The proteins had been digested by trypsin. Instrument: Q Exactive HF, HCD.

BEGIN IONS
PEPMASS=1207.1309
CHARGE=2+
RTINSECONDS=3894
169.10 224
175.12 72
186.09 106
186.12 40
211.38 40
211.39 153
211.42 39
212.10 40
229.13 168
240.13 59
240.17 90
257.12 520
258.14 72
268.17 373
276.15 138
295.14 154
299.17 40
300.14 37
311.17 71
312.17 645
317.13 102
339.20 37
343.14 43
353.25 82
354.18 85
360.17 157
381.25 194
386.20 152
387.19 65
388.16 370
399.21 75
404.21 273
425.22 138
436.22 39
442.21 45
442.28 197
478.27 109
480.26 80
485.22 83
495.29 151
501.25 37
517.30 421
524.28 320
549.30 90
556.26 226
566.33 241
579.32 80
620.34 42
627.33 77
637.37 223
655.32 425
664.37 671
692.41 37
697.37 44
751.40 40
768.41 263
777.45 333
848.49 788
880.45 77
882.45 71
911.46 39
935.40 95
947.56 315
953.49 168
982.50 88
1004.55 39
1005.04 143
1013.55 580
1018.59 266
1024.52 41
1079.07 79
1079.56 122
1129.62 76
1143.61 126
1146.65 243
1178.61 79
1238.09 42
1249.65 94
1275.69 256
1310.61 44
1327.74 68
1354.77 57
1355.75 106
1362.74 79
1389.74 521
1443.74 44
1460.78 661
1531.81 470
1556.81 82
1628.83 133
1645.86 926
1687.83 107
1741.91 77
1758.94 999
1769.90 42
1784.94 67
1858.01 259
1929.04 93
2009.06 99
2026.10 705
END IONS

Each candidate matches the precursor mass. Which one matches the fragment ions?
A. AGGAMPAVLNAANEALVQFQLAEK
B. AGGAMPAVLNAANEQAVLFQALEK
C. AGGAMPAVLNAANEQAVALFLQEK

C, which is AGGAMPAVLNAANEQAVALFLQEK. In terms of matched b and y ions, the counts are 23 for A, 26 for B and 30 for C.

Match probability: 99%
Peaks accounted for: 169.10 internal PA | 186.09 b3 | 229.13 a4 | 257.12 b4 | 258.14 y2-18 | 268.17 internal PAV | 276.15 y2 | 299.17 internal LNA | 300.14 internal AMP | 317.13 internal GGAM | 360.17 a5 | 381.25 internal PAVL | 386.20 y3-18 | 387.19 y3-17 | 388.16 b5 | 399.21 internal MPAV | 404.21 y3 | 485.22 b6 | 495.29 internal PAVLN | 517.30 y4 | 556.26 b7 | 566.33 internal PAVLNA | 627.33 a8 | 655.32 b8 | 664.37 y5 | 768.41 b9 | 777.45 y6 | 848.49 y7 | 882.45 b10 | 947.56 y8 | 953.49 b11 | 1004.55 y19-18(2+) | 1005.04 y19-17(2+) | 1013.55 y19(2+) | 1018.59 y9 | 1024.52 b12 | 1079.07 y20(2+) | 1129.62 y10-17 | 1146.65 y10 | 1275.69 y11 | 1389.74 y12 | 1443.74 y13-17 | 1460.78 y13 | 1531.81 y14 | 1628.83 y15-17 | 1645.86 y15 | 1741.91 y16-17 | 1758.94 y16 | 1858.01 y17 | 1929.04 y18 | 2009.06 y19-17 | 2026.10 y19